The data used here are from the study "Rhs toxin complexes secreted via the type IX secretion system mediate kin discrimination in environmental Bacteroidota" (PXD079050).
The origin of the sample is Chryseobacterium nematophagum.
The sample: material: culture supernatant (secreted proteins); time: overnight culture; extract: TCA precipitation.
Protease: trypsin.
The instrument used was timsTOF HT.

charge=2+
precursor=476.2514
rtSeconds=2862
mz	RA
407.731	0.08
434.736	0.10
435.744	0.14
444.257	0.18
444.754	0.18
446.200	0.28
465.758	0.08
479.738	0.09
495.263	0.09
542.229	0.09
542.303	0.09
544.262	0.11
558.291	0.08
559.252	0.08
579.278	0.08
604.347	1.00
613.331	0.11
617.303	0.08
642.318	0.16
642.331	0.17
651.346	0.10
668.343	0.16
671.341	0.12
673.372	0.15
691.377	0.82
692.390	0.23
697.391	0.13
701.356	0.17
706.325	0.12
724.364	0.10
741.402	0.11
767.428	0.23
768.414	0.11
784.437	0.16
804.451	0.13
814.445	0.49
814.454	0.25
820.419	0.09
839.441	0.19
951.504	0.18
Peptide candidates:
1. M[Oxidation]LSPNFVK (0.99)
Elemental formula: C43H70N10O12S
Explained intensity: 37%
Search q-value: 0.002
Taxon: Chryseobacterium nematophagum
Specificity: one end was not made by the enzyme
Order taken from the database: P4-N5, V7-K8
Fragment assignments:
| m/z | ion |
|---|---|
| 446.20 | SPNF internal |
| 542.23 | b5-NH3 |
| 559.25 | b5 |
| 604.35 | y5 |
| 673.37 | y6-H2O |
| 691.38 | y6 |
| 706.33 | b6 |
| 804.45 | y7 |